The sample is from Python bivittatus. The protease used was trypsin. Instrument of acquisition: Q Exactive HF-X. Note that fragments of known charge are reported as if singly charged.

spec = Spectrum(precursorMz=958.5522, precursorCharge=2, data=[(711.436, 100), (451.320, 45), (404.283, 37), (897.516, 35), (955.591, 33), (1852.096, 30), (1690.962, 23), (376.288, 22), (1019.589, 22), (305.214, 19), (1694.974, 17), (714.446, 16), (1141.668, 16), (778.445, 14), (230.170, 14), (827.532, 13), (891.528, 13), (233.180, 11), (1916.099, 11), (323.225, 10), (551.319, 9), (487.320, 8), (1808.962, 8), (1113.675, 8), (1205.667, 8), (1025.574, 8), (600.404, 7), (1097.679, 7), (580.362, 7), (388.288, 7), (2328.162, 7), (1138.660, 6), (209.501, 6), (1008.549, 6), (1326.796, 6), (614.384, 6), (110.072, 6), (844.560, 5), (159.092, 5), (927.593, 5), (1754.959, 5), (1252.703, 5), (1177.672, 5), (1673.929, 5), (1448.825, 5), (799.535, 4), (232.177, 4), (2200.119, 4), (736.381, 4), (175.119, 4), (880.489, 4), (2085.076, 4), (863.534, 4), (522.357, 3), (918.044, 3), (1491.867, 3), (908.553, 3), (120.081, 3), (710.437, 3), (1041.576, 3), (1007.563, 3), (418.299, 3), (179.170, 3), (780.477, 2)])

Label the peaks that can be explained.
{"y1": 451.320, "y2": 614.384, "y3": 711.436, "y4": 897.516, "y5": 1025.574, "y6": 1138.660, "y7": 1252.703, "b1": 404.283, "b2": 551.319, "b4": 778.445, "b5": 891.528, "b6": 1019.589, "b7": 1205.667, "y4-17": 880.489, "y5-17": 1008.549, "y9-64": 1448.825, "b2-64": 487.320, "b3-64": 600.404, "b4-64": 714.446, "b5-64": 827.532, "b6-64": 955.591, "b7-64": 1141.668, "a1": 376.288, "a5": 863.534, "a7": 1177.672, "parent": 1916.099, "immonium W": 159.092, "tag ion": 305.214}

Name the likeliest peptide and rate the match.
[TMTpro]-VM[Oxidation]LNLQWPYK[TMTpro] (confidence 99%)

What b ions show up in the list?
b1, b2, b4, b5, b6 and b7.